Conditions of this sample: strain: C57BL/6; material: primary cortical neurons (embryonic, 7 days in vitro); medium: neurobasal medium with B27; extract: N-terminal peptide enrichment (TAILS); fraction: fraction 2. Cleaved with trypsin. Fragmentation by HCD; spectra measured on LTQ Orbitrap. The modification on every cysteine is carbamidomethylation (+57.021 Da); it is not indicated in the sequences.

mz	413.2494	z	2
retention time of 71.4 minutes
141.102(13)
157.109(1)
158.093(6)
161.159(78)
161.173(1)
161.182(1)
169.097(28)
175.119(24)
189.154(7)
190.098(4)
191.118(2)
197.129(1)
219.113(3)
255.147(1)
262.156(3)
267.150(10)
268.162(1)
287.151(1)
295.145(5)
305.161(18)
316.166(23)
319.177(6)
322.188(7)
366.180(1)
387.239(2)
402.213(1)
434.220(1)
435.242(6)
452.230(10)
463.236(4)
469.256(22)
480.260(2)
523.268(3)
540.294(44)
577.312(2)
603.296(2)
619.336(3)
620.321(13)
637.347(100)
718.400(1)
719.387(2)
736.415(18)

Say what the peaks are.
internal-PA-CO = 141.102; y1-H2O = 157.109; y1-NH3 = 158.093; a2 = 161.159; internal-PA = 169.097; y1 = 175.119; b2 = 189.154; internal-AF-CO = 191.118; internal-VP = 197.129; internal-AF = 219.113; internal-FF-CO = 267.150; internal-FF = 295.145; y2-NH3 = 305.161; internal-PAF = 316.166; y5++ = 319.177; y2 = 322.188; internal-AFF = 366.180; y3-NH3 = 452.230; internal-PAFF = 463.236; y3 = 469.256; y4-NH3 = 523.268; y4 = 540.294; y5-NH3 = 620.321; y5 = 637.347; y6-NH3 = 719.387; y6 = 736.415

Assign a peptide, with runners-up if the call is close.
(+32.06)-GVPAFFR (90%)

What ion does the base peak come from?
m/z 637.347 is identified as y5, representing the last 5 residues (PAFFR), charge 1+.

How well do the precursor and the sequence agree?
We calculate m/z 413.2496, so the error is -0.5 ppm.

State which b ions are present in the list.
b2.

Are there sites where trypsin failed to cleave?
None present.